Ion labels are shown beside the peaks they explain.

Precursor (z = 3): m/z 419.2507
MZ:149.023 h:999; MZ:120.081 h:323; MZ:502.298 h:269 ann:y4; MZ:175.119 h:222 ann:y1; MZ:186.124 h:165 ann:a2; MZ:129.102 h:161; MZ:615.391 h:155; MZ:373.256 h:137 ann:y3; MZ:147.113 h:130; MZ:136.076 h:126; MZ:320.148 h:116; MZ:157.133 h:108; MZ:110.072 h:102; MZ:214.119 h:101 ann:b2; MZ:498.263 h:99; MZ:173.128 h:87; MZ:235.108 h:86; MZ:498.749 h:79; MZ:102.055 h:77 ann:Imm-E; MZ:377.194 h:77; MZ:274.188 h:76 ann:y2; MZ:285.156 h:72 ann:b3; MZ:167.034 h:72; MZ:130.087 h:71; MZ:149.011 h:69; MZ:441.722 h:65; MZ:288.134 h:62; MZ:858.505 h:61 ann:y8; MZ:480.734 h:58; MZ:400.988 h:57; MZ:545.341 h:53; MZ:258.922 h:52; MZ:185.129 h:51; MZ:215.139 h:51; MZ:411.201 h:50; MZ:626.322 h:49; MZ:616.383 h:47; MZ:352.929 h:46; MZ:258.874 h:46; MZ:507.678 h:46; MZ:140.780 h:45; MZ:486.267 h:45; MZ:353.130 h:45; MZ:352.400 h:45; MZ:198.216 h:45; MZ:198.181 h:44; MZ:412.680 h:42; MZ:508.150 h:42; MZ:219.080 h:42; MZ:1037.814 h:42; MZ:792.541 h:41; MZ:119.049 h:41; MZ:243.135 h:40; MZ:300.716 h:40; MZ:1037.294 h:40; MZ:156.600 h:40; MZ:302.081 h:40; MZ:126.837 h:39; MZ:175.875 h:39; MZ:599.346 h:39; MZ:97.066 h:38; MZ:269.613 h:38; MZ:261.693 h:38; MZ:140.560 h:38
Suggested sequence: NVALSGVLEVVR (almost certain)
Mods: none | Formula: C55H98N16O17 | Mass error: +0.5 ppm | Share of listed intensity explained: 20% | Precursor neutral mass: 1254.730 Da | Residues whose order the peaks leave open: N1-V2, S5-L8

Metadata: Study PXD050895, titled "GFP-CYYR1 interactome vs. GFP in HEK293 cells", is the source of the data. The specimen is from Homo sapiens. Sample details: strain: HEK293; material: cell lysate; extract: GFP-Trap affinity pull-down. Proteins were proteolysed with trypsin. Acquisition: HCD on Q Exactive HF-X.